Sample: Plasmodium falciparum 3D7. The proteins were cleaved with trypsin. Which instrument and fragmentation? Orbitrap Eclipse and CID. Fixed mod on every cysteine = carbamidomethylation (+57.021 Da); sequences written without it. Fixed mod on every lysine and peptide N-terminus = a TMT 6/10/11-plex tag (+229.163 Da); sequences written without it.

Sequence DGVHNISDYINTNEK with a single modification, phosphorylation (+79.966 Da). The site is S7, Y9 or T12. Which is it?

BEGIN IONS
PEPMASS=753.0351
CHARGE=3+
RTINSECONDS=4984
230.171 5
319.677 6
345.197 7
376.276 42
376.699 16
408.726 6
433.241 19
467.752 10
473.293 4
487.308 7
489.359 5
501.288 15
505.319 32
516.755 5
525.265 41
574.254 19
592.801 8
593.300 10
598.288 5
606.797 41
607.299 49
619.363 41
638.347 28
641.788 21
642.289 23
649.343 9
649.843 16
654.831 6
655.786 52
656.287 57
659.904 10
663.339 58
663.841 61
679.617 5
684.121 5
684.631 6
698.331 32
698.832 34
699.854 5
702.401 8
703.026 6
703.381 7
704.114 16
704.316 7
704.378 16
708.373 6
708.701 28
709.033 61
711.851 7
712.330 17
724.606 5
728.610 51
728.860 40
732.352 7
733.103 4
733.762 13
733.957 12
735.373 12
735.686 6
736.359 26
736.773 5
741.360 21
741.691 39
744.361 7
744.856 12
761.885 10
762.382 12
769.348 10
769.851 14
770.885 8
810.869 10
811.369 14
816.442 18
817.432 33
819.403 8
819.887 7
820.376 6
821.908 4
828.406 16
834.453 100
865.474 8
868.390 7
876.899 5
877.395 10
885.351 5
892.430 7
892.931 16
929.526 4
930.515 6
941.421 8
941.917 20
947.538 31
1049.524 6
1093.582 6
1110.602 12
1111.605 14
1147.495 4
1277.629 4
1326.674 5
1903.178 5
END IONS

For b8^2+ at 574.254, y7 at 1110.602 and b8 at 1147.495, S7 gives a match and placement on Y9 gives none. The fragment evidence, b9^2+ at 655.786, y5 at 834.453 and y6 at 947.538, agrees with S7 but not with T12. The peptide is DGVHNIS[Phospho]DYINTNEK; the site is S7.

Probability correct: 0.99
Fragment annotation:
mz,ion
834.453,y5
663.841,b10-98^2+ isotope
663.339,b10-98^2+
656.287,b9^2+ isotope
655.786,b9^2+
607.299,b9-98^2+ isotope
376.276,y1
525.265,b8-98^2+
606.797,b9-98^2+
619.363,y3
817.432,y5-17
505.319,y2
947.538,y6
638.347,b4
574.254,b8^2+
433.241,b6^2+
816.442,y5-18
712.330,b10^2+
376.699,b5^2+
501.288,b3
1111.605,y7 isotope
811.369,b12-18^2+ isotope
769.851,b11^2+ isotope
1110.602,y7
769.348,b11^2+
467.752,b7-98^2+
877.395,b13^2+ isotope
810.869,b12-18^2+
865.474,b6
770.885,b12-98^2+
941.421,b14^2+
702.401,y4-18
744.361,y10-18^2+
703.381,y4-17
345.197,b1
487.308,y2-18
868.390,b13-17^2+
892.430,b14-98^2+
1093.582,y7-17
930.515,y6-17
1049.524,b8-98
408.726,y5-18^2+
319.677,b4^2+
230.171,cleaved tag
876.899,b13^2+
929.526,y6-18
473.293,a3
1147.495,b8